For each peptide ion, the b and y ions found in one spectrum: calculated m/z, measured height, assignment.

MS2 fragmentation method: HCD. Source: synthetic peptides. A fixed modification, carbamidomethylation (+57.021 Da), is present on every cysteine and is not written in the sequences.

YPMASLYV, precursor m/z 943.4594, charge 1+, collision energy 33
261.123 [1000] (b2)
281.150 [350] (y2)
392.164 [500] (b3)
463.201 [740] (b4)
550.233 [430] (b5)
663.317 [240] (b6)

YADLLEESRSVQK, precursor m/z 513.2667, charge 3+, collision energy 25
147.113 [20] (y1)
235.108 [170] (b2)
350.135 [70] (b3)
352.706 [10] (y6^2+)
417.227 [10] (y7^2+)
463.219 [20] (b4)
481.749 [70] (y8^2+)
538.291 [190] (y9^2+)
594.833 [120] (y10^2+)
652.346 [1000] (y11^2+)
687.865 [460] (y12^2+)
962.490 [10] (y8)

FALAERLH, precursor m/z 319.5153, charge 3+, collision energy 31
156.077 [280] (y1)
213.135 [10] (y3^2+)
219.113 [40] (b2)
269.161 [40] (y2)
313.174 [130] (y5^2+)
369.716 [150] (y6^2+)
405.235 [20] (y7^2+)
425.262 [110] (y3)
554.305 [270] (y4)
625.342 [1000] (y5)
738.426 [70] (y6)

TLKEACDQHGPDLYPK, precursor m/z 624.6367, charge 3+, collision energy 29
147.113 [140] (y1)
215.139 [180] (b2)
244.166 [1000] (y2)
407.229 [70] (y3)
463.740 [130] (y8^2+)
472.277 [190] (b4)
520.313 [160] (y4)
542.248 [140] (b9^2+)
543.314 [40] (b5)
570.759 [50] (b10^2+)
619.285 [50] (b11^2+)
665.298 [110] (y11^2+)
676.799 [340] (b12^2+)
700.817 [300] (y12^2+)
732.393 [50] (y6)
733.341 [290] (b13^2+)
765.338 [520] (y13^2+)
789.414 [340] (y7)
814.872 [230] (b14^2+)
818.371 [150] (b7)
829.386 [960] (y14^2+)
926.473 [60] (y8)
946.430 [50] (b8)

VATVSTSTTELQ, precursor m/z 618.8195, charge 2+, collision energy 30
147.076 [1000] (y1)
171.113 [110] (b2)
260.160 [390] (y2)
272.160 [110] (b3)
371.229 [30] (b4)
389.203 [30] (y3)
458.261 [10] (b5)
490.251 [40] (y4)
559.309 [10] (b6)
591.298 [20] (y5)
646.341 [10] (b7)
678.330 [30] (y6)
747.388 [10] (b8)
848.436 [20] (b9)
866.410 [30] (y8)
977.479 [30] (b10)
1090.563 [20] (b11)

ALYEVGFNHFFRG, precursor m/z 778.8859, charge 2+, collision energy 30
185.128 [190] (b2)
232.140 [40] (y2)
348.192 [240] (b3)
379.209 [100] (y3)
389.193 [30] (y6^2+)
462.727 [20] (y7^2+)
477.234 [230] (b4)
491.238 [130] (y8^2+)
526.277 [170] (y4)
540.772 [290] (y9^2+)
576.303 [40] (b5)
605.294 [120] (y10^2+)
633.324 [30] (b6)
663.336 [170] (y5)
686.825 [430] (y11^2+)
741.370 [30] (b12^2+)
743.367 [70] (y12^2+)
777.379 [190] (y6)
924.448 [170] (y7)
981.469 [1000] (y8)
1031.495 [30] (b9)
1080.537 [450] (y9)
1178.563 [20] (b10)
1209.580 [300] (y10)
1372.643 [180] (y11)

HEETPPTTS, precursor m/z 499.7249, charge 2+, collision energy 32
106.050 [120] (y1)
207.098 [340] (y2)
267.109 [330] (b2)
396.151 [130] (b3)
497.199 [1000] (b4)
594.252 [140] (b5)
792.352 [150] (b7)

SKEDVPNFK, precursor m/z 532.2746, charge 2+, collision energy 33
147.113 [120] (y1)
216.134 [330] (b2)
294.181 [180] (y2)
345.177 [130] (b3)
408.224 [60] (y3)
460.204 [90] (b4)
488.759 [150] (y8^2+)
505.277 [1000] (y4)
559.272 [120] (b5)
604.345 [300] (y5)
719.372 [230] (y6)
770.368 [40] (b7)
848.415 [670] (y7)
917.436 [10] (b8)

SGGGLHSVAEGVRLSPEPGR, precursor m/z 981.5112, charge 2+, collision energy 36
175.119 [330] (y1)
202.082 [50] (b3)
259.104 [90] (b4)
329.193 [1000] (y3)
509.247 [290] (b6)
534.301 [80] (y10^2+)
555.289 [140] (y5)
596.279 [190] (b7)
642.321 [100] (y6)
695.347 [110] (b8)
727.392 [40] (y14^2+)
755.405 [90] (y7)
766.384 [90] (b9)
795.921 [80] (y15^2+)
895.427 [80] (b10)
911.506 [80] (y8)
1067.596 [80] (y10)
1207.618 [110] (b13)
1633.829 [190] (b17)

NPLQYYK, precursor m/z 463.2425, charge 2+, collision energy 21
147.113 [130] (y1)
212.103 [100] (b2)
310.176 [100] (y2)
325.187 [90] (b3)
357.695 [60] (y5^2+)
406.221 [1000] (y6^2+)
453.246 [20] (b4)
473.239 [140] (y3)
601.298 [310] (y4)
616.309 [30] (b5)
714.382 [230] (y5)
779.372 [30] (b6)
811.435 [100] (y6)

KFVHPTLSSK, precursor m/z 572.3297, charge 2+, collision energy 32
147.113 [180] (y1)
234.145 [150] (y2)
276.171 [100] (b2)
321.177 [140] (y3)
375.239 [170] (b3)
385.214 [180] (y7^2+)
434.261 [60] (y4)
434.748 [90] (y8^2+)
455.761 [20] (b8^2+)
499.277 [20] (b9^2+)
508.282 [210] (y9^2+)
512.298 [420] (b4)
535.309 [90] (y5)
632.361 [1000] (y6)
769.420 [380] (y7)
823.482 [40] (b7)
868.489 [350] (y8)
910.515 [70] (b8)
997.547 [90] (b9)
1015.557 [280] (y9)

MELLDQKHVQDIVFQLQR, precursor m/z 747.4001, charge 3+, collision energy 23
261.090 [500] (b2)
691.389 [1000] (y5)
725.872 [1000] (b12^2+)
775.406 [1000] (b13^2+)
790.457 [500] (y6)
877.471 [1000] (y14^2+)
934.013 [500] (y15^2+)
990.555 [500] (y16^2+)

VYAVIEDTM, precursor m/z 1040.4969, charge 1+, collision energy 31
150.058 [20] (y1)
251.106 [40] (y2)
263.139 [310] (b2)
334.176 [1000] (b3)
366.133 [20] (y3)
433.245 [300] (b4)
495.176 [20] (y4)
546.329 [50] (b5)
608.260 [30] (y5)

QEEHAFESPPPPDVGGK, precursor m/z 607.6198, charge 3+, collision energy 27
261.156 [10] (y3)
335.182 [90] (y7^2+)
360.224 [90] (y4)
371.661 [20] (b6^2+)
383.708 [270] (y8^2+)
432.235 [1000] (y9^2+)
436.183 [60] (b7^2+)
475.751 [30] (y10^2+)
479.699 [100] (b8^2+)
524.210 [20] (b4)
528.225 [120] (b9^2+)
572.304 [130] (y6)
576.751 [30] (b10^2+)
595.247 [70] (b5)
669.357 [580] (y7)
742.315 [50] (b6)
766.409 [760] (y8)
863.462 [210] (y9)
871.358 [90] (b7)
950.494 [40] (y10)
958.390 [260] (b8)